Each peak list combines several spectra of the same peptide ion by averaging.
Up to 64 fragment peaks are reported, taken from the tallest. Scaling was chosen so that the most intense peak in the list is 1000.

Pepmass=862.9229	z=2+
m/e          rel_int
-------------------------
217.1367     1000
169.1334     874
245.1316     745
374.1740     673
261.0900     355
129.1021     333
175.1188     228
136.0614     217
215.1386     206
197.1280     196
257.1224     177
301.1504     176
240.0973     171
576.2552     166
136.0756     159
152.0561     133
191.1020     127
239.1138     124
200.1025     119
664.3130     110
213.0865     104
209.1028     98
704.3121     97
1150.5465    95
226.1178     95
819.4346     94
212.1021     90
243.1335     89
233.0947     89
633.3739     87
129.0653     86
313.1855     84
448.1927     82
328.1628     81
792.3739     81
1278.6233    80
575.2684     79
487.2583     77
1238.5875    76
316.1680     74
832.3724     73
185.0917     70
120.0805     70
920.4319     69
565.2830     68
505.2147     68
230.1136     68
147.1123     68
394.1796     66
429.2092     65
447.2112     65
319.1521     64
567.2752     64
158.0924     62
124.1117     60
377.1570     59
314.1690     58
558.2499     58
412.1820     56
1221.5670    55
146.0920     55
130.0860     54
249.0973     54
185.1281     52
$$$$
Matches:
* LMEIAQQQHAQQQTA - very strong, 99%
Chemical formula: C71H117N23O25S | Calculated mass: 1723.8312 Da | Share of listed intensity explained: 39% | Source protein: Chaperone protein DnaK (dnaK, P0A6Y8) | Position in protein: 598-612 | Stretches of unproven order: L1-M2, A5-A10, T14-A15
Peak labels: 191.10 = y2+ | 217.14 = a2+ | 245.13 = b2+ | 301.15 = y3-H2O+ | 313.19 = IAQ internal | 314.17 = EIA internal | 328.16 = AQQ internal | 374.17 = b3+ | 394.18 = QQH internal | 429.21 = y4-H2O+ | 447.21 = y4+ | 487.26 = b4+ | 558.25 = y5-NH3+ | 567.28 = b10-NH3++ | 575.27 = y5+ | 1150.55 = b10+ | 1221.57 = y11-NH3+ | 1238.59 = y11+ | 1278.62 = b11+

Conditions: Sample species: Escherichia coli. Fragmentation mode: HCD.